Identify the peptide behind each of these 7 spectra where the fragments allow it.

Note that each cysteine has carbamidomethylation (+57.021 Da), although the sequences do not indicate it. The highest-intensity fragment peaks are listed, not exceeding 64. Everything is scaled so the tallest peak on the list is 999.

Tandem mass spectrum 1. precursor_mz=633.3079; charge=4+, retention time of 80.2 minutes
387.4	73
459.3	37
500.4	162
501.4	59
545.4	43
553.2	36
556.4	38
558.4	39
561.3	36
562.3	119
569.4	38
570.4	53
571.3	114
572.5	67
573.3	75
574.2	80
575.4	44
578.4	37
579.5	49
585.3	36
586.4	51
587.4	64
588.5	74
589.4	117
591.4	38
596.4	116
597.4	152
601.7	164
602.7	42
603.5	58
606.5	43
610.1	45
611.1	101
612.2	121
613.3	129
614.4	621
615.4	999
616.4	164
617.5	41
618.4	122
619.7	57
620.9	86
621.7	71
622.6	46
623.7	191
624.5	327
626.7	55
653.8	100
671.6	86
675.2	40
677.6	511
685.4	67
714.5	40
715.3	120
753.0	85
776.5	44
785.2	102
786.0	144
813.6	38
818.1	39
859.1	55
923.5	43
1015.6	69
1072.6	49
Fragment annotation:
387.4	y3
500.4	y4
501.4	y4 M+1
571.3	y5
601.7	b10-H2O^2
611.1	b10^2
671.6	y17^3
685.4	y6
785.2	b13^2
813.6	y7
859.1	b14^2
1015.6	b17^2
Likeliest peptide: QNCDQFEKLGEYGFQNALIVR picked at isotope +1 [tentative, 55%]; alternatively QNCDQFEKLGEYGFQ[+0.9840]NALIVR [speculative, 15%]; alternatively Q[+0.9840]NCDQFEKLGEYGFQNALIVR [speculative, 5%]; alternatively QN[+0.9840]CDQFEKLGEYGFQNALIVR [speculative, 5%]; alternatively anything else [speculative, 20%]
Observed mass: 2529.202 Da (M+1 peak)

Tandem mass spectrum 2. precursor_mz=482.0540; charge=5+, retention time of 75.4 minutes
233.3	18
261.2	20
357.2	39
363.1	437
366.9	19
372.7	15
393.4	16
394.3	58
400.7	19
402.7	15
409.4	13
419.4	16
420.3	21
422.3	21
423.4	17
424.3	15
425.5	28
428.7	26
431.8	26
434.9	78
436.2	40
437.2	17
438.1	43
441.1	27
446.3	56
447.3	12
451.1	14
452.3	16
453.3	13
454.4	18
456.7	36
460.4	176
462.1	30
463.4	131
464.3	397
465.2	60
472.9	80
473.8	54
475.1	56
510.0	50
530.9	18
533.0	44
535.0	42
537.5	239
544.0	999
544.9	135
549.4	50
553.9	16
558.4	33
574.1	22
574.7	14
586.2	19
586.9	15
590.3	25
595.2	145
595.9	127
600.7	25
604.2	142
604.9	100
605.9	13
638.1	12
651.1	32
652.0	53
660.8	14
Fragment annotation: -
Likeliest peptide: no confident match
Observed mass: 2405.234 Da

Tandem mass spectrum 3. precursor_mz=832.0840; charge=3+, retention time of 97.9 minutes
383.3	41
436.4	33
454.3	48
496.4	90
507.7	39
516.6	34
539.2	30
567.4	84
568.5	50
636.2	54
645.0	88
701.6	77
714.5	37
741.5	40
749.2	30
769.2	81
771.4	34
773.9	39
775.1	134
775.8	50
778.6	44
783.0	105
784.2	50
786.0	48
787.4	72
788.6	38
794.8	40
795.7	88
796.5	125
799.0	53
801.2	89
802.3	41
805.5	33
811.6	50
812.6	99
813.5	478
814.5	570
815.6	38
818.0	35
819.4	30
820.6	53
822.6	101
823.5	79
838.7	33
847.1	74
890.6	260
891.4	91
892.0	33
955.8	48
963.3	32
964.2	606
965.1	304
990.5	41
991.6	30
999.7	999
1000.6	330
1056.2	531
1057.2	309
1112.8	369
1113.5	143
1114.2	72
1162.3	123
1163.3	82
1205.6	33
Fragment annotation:
496.4	b5
567.4	b6
645.0	y10^2
701.6	y11^2
714.5	b7
769.2	y19-H2O^3
775.1	y19^3
783.0	y12^2
847.1	y13^2
890.6	y14^2
964.2	y15^2
999.7	y16^2
1056.2	y17^2 or b18^2
1112.8	y18^2
1162.3	y19^2
1205.6	b11
Likeliest peptide: GLVLIAFSQYLQQ[+0.9840]CPFDEHVK picked at isotope +1 [tentative, 40%]; alternatively GLVLIAFSQYLQ[+0.9840]QCPFDEHVK picked at isotope +1 [tentative, 40%]; alternatively anything else [speculative, 20%]
Observed mass: 2493.230 Da (M+1 peak)

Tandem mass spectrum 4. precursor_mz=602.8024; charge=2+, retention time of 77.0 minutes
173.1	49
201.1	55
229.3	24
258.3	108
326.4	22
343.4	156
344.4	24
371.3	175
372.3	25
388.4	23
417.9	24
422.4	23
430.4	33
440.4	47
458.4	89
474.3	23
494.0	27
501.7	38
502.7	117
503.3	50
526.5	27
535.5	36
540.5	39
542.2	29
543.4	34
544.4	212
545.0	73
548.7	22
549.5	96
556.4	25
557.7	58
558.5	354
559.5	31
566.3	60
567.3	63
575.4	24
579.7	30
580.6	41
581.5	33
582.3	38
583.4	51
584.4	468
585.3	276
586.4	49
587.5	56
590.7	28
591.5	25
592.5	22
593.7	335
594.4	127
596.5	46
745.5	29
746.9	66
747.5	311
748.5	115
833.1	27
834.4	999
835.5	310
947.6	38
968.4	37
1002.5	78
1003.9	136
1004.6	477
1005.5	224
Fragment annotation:
173.1	a2
201.1	b2
258.3	b3
343.4	a4
371.3	b4
372.3	b4 M+1
440.4	b5-H2O
458.4	b5
502.7	y9^2
503.3	y4
549.5	b10-H2O^2
558.5	b10^2
593.7	prec-H2O^2
747.5	y6
748.5	y6 M+1
834.4	y7
835.5	y7 M+1
947.6	y8
968.4	b9
1004.6	y9
1005.5	y9 M+1
Likeliest peptide: SLGISPFHEFA [firm, 99%]
Cleavages seen: 7 of 10; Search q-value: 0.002; Observed mass: 1203.590 Da

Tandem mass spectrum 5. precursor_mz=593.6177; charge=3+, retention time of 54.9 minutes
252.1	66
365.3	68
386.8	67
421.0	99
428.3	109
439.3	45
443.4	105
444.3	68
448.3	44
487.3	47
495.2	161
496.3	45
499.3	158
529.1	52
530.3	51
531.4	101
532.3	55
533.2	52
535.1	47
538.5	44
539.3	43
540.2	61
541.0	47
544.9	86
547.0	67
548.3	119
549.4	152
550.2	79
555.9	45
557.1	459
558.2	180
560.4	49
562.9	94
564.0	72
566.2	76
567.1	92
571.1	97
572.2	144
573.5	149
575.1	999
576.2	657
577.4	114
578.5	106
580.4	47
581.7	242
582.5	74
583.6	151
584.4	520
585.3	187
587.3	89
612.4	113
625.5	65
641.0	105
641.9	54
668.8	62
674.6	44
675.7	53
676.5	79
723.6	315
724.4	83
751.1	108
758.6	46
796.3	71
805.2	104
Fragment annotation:
428.3	y4
443.4	b5
495.2	y9^2 or b10-H2O^2
499.3	y5
575.1	b11-H2O^2
584.4	b11^2
612.4	y6
625.5	y11^2
641.0	b12^2
668.8	y12^2
805.2	y15^2
Likeliest peptide: AVSNASCTTN[+0.9840]CLAPLAK [fair, 80%]; alternatively AVSN[+0.9840]ASCTTNCLAPLAK [speculative, 5%]
Observed mass: 1777.831 Da

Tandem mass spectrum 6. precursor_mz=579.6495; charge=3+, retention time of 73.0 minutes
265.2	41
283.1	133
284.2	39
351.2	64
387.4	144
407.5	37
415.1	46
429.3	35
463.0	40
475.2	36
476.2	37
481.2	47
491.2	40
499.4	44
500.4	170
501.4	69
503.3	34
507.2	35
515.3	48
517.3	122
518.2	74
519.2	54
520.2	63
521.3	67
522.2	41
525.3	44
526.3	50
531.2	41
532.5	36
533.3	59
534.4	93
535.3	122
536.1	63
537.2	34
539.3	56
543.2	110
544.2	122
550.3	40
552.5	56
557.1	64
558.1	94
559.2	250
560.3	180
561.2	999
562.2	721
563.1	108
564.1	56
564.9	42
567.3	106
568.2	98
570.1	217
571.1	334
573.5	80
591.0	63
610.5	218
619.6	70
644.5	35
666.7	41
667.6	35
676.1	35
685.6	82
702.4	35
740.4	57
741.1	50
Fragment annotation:
387.4	y3
500.4	y4
501.4	y4 M+1
610.5	b11-H2O^2
685.6	y6
Likeliest peptide: EKLGEYGFQNALIVR [firm, 99%]
Cleavages seen: 3 of 14; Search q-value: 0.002; Observed mass: 1735.927 Da

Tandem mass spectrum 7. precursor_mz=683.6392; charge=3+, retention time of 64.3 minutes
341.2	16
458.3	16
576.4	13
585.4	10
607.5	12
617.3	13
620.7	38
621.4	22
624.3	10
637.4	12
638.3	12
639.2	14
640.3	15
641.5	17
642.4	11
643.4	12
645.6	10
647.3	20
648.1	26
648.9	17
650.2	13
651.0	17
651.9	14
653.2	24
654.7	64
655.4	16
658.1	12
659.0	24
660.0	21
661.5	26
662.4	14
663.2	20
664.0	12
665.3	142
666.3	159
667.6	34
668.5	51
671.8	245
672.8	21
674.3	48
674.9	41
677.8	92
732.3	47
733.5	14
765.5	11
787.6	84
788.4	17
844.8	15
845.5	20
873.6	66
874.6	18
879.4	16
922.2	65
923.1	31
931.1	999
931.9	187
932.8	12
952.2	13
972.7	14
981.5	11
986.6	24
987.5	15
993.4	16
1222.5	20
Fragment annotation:
654.7	y18^3
668.5	y12^2
677.8	prec-H2O^3
732.3	y6
787.6	y14^2
873.6	y16^2
931.1	y17^2
1222.5	y11
Likeliest peptide: STN[+0.9840]GDTHLGGDNFDDEIIK [good, 95%]
Cleavages seen: 7 of 18; Observed mass: 2047.896 Da

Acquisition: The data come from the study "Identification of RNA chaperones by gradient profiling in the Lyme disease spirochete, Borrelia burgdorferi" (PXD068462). Organism(s): Borreliella burgdorferi. Cell lysate separated on 10-40% glycerol gradient into 20 fractions; filter-aided SDS/urea digestion with trypsin, C18 desalting; nanoAcquity BEH C18 nanoLC, LTQ Orbitrap Velos, top-10 data-dependent CID, label-free. The digesting enzyme was trypsin. MS instrument: LTQ Orbitrap Velos | fragmentation: CID. Fragments were measured at unit resolution, so match them within 0.5 m/z.